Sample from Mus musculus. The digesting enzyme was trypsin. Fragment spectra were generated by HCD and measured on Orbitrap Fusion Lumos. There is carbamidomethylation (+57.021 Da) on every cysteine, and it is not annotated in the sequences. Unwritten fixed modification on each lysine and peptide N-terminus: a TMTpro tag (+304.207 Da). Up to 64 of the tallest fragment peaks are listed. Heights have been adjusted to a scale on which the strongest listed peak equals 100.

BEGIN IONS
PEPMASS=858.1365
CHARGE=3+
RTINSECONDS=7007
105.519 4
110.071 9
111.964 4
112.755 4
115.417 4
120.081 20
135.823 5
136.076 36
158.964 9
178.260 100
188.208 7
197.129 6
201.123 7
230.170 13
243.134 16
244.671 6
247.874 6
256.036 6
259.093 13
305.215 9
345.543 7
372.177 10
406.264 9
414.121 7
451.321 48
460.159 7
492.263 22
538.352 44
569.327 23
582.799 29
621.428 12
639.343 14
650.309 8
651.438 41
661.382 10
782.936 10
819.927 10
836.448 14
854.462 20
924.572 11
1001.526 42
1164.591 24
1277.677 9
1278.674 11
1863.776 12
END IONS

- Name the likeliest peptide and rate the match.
  TYPTSFYLEEISSVISK
Probability correct: 90%

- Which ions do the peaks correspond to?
  y1+ 451.32; y2+ 538.35; y3+ 651.44; y6+ 924.57; b1+ 406.26; b2+ 569.33; b5+ 854.46; b6+ 1001.53; b7+ 1164.59; b8+ 1277.68; b5-H2O+ 836.45; internal-IS 201.12; internal-LE 243.13; internal-EE 259.09; internal-LEE 372.18; F immonium 120.08; Y immonium 136.08; cleaved tag 305.22; b8+ M+1 1278.67

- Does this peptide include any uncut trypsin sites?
  No, none.

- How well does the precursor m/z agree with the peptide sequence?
  By calculation the m/z is 858.1396, which means an error of -3.6 ppm.